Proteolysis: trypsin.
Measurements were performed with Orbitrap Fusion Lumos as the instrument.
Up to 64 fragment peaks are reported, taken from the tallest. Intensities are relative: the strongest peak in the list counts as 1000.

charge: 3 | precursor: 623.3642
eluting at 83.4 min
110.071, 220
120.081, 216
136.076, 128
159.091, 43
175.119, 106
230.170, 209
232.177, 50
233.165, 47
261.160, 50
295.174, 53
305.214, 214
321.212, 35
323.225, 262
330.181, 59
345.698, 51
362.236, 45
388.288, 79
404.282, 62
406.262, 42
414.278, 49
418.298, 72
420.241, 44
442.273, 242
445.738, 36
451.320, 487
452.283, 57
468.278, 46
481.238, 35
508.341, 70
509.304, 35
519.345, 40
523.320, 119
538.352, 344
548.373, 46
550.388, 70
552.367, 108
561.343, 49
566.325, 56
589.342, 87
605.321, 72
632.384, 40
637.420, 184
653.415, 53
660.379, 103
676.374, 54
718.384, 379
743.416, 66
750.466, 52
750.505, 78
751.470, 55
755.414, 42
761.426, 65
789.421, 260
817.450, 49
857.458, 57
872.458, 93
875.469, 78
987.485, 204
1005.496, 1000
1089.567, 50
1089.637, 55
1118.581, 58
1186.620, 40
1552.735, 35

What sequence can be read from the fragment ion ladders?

Precursor m/z 623.3642 at 3+ works out to 1867.071 Da neutral mass.

y ladder (C-terminus first), start = water + proton (19.018):
y1 451.320: +432.302 = K(+304.21)
y2 538.352: +87.032 = S
y3 637.420: +99.068 = V
y4 750.505: +113.085 = L/I
Step from the final y ion to the whole peptide (MH+): 1117.57 = unidentified residues

Series: b; read from: N-terminus; start: a proton (1.007):
b1 442.273: +441.266 = H with the terminal +304.21
b2 589.342: +147.069 = F
b3 718.384: +129.042 = E
b4 789.421: +71.037 = A
b6 1005.496: +216.075 = a gap that may be D + T, or E + S (this step gives no order)
b7 1118.581: +113.085 = L/I

Sequence with mass gaps: (tmtpro)-HFEA[216.075]LLVSK(tmtpro). L = Leu or Ile.

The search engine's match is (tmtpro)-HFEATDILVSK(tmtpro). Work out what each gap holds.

216.075: TD, 216.075 by calculation
The whole peptide comes to 1867.070 Da, against 1867.071 measured.

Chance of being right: 99%
Interpreted peaks:
m/z 1005.496: b6
m/z 451.320: y1
m/z 718.384: b3
m/z 538.352: y2
m/z 789.421: b4
m/z 442.273: b1
m/z 110.071: imm(H)
m/z 120.081: imm(F)
m/z 305.214: cleaved tag
m/z 987.485: b6-18
m/z 637.420: y3
m/z 872.458: b5-18
m/z 589.342: b2
m/z 750.505: y4
m/z 761.426: a4
m/z 1118.581: b7
m/z 295.174: b2^2
m/z 414.278: a1
m/z 561.343: a2
m/z 445.738: b5^2